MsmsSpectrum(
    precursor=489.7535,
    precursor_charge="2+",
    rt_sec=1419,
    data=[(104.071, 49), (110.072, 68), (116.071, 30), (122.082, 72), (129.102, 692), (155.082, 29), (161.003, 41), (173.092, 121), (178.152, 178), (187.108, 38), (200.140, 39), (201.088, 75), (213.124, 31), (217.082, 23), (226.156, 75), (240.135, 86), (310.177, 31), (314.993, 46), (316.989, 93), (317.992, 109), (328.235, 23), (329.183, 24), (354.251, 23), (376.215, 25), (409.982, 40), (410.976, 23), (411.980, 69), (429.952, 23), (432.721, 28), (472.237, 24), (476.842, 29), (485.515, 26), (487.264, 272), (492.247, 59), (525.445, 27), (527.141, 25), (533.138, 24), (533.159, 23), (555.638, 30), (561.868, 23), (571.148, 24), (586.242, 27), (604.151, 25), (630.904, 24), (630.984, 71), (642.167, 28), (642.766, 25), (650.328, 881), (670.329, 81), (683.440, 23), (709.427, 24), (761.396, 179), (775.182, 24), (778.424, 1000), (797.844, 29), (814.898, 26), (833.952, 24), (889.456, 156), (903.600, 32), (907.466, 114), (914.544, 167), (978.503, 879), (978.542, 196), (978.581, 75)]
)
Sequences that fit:
1) AEKYGRSPA [0.99]
Mods: none; Monoisotopic mass: 977.4930 Da; Error: -0.6 ppm; Bond coverage: 6 of 8; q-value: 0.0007; Organism: Homo sapiens; Measured neutral mass: 977.492 Da; Stretches of unproven order: G5-S7
Annotation:
| m/z | ion |
|---|---|
| 173.092 | a2 |
| 187.108 | y2 |
| 201.088 | b2 |
| 329.183 | b3 |
| 487.264 | y5 |
| 492.247 | b4 |
| 650.328 | y6 |
| 761.396 | y7-NH3 |
| 778.424 | y7 |
| 889.456 | b8 |
| 907.466 | y8 |
| 978.503 | precursor |

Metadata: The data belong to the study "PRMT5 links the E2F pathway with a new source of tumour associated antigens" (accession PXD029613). Taxon: Homo sapiens. Experimental condition: strain: HCT116; material: colon cancer cells. No protease step here; the peptides were measured undigested. For these measurements the instrument was Orbitrap Fusion Lumos.